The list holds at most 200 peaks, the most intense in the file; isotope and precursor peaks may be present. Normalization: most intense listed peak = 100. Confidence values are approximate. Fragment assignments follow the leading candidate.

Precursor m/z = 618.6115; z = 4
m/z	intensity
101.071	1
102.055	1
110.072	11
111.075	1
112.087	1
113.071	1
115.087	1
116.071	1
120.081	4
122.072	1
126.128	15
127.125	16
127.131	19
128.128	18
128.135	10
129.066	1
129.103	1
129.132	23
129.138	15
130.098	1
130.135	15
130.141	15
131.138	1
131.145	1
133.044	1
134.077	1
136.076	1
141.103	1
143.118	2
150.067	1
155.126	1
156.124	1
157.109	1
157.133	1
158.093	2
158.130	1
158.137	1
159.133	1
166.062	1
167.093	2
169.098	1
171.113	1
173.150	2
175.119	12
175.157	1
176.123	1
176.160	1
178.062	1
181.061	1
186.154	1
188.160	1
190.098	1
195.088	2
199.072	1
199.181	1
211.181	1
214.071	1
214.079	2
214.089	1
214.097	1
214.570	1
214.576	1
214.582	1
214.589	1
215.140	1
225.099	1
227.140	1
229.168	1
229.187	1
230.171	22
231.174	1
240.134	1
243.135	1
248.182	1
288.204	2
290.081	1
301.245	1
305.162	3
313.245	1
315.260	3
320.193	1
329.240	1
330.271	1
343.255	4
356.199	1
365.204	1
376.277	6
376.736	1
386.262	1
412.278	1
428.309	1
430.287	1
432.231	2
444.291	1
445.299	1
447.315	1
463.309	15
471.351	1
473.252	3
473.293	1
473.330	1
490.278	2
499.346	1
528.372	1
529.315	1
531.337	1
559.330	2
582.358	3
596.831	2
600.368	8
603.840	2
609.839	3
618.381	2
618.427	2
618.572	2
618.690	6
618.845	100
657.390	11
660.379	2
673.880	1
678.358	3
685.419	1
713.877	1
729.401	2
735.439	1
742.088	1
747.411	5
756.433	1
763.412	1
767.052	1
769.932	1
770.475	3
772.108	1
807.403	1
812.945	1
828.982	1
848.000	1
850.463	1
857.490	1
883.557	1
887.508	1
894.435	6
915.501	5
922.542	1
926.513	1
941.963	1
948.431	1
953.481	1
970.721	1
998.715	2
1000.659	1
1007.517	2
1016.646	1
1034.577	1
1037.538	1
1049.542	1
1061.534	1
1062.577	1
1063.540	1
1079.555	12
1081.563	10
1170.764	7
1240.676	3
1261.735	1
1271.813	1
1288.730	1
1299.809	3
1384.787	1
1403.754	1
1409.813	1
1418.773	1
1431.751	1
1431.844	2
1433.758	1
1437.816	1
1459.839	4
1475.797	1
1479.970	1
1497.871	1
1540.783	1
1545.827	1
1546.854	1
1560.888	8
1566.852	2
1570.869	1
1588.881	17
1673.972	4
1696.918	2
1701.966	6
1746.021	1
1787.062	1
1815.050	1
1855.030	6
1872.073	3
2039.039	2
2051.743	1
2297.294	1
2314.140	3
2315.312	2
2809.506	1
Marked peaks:
y1	376.277
y2	463.309
y3	600.368
y4	657.390
y5	770.475
y6	883.557
b2	171.113
b5	998.715
b6++	528.372
b7	1170.764
b8	1299.809
b9	1459.839
b10	1588.881
b11	1701.966
b12	1815.050
b13	1872.073
y2-H2O	445.299
y3-H2O	582.358
y4-H2O++	320.193
y5-H2O++	376.736
b10-H2O	1570.869
b13-NH3	1855.030
a2	143.118
a5	970.721
a8	1271.813
a9	1431.844
a10	1560.888
a11	1673.972
a12	1787.062
Imm-E	102.055
Imm-H	110.072
Imm-C(cam)	133.044
tag ion	230.171
reporter ion	126.128
reporter ion	127.125
reporter ion	127.131
reporter ion	128.128
reporter ion	128.135
reporter ion	129.132
reporter ion	129.138
reporter ion	130.135
reporter ion	130.141
reporter ion	131.138
reporter ion	131.145
Imm-H isotope	111.075
tag ion isotope	231.174
Match: GILK(+229.16)K(+229.16)GDEC(+57.02)ELLGHSK(+229.16) - 0.99
Modifications: a TMT 6/10/11-plex tag on K4, a TMT 6/10/11-plex tag on K5, carbamidomethylation on C9 and a TMT 6/10/11-plex tag on K16; Chemical formula: C100[13C]12H190N25[15N]3O31S; Calculated mass: 2470.4186 Da; Precursor mass error: -0.7 ppm; Intensity explained: 51%; Bonds covered: 12 of 15; Precursor neutral mass: 2470.417 Da; Stretches of unproven order: G1-I2, L3-K5

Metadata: The sample was obtained from Homo sapiens. Recorded for this sample: strain: iPSC line with NKX2-1 GFP and SFTPC tdTomato reporters; material: iPSC-derived alveolar epithelial type 2 cells; genotype: doxycycline-inducible KRAS G12D in AAVS1; extract: whole proteome; tmt mix: doxycycline vs vehicle. Proteolysis was carried out with trypsin. The measurements were made on Q Exactive HF-X. The software merged each recognised isotope cluster into one peak at charge 1.